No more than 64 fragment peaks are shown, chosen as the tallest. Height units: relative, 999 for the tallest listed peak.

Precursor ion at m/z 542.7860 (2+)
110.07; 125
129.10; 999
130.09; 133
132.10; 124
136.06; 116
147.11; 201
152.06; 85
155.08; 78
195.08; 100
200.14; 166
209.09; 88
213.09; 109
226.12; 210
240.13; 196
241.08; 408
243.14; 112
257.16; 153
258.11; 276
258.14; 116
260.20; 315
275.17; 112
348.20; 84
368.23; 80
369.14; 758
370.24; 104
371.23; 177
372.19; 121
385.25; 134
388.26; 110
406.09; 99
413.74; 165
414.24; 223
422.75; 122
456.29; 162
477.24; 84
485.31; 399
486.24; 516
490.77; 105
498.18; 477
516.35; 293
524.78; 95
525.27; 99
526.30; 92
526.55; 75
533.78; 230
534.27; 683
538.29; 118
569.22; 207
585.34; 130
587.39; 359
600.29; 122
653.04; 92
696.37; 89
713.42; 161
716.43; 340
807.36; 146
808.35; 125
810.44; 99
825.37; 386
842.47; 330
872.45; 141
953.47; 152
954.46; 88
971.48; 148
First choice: [Gln->pyro-Glu]-QEQEAKQKL
Confidence: confident
Modified residues: cyclisation to pyroglutamate on the N-terminus
Monoisotopic mass: 1083.5560 Da
Precursor error: +1.3 ppm
Bonds covered: 7 of 8
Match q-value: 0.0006
Protein: Lupus La protein (SSB, P05455)
Residues: 209-217
Organism: Homo sapiens
Order not fixed by the main ion series: Q1-E2
Explained peaks: y1 at 132.10, int(AK) at 200.14, a2 at 213.09, b2 at 241.08, int(KQ) at 257.16, int(EQ) at 258.11, y2 at 260.20, b3 at 369.14, y3-H2O at 370.24, y3-NH3 at 371.23, int(KQK) at 385.25, y3 at 388.26, y7-H2O 2+ at 413.74, y7-NH3 2+ at 414.24, y7 2+ at 422.75, int(AKQK) at 456.29, b8 2+ at 477.24, b4 at 498.18, y4 at 516.35, parent-H2O 2+ at 533.78, parent-NH3 2+ at 534.27, b5 at 569.22, y5 at 587.39, y6 at 716.43, b7-H2O at 807.36, b7-NH3 at 808.35, b7 at 825.37, b8 at 953.47

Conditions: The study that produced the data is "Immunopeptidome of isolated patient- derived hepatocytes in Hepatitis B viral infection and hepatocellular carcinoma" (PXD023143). Material from Homo sapiens was analysed. The sample: extract: HLA-I bound peptides (immunoprecipitation). Sample preparation did not include digestion with a protease. Mass spectrometer: Orbitrap Fusion Lumos. Fragmentation method: HCD.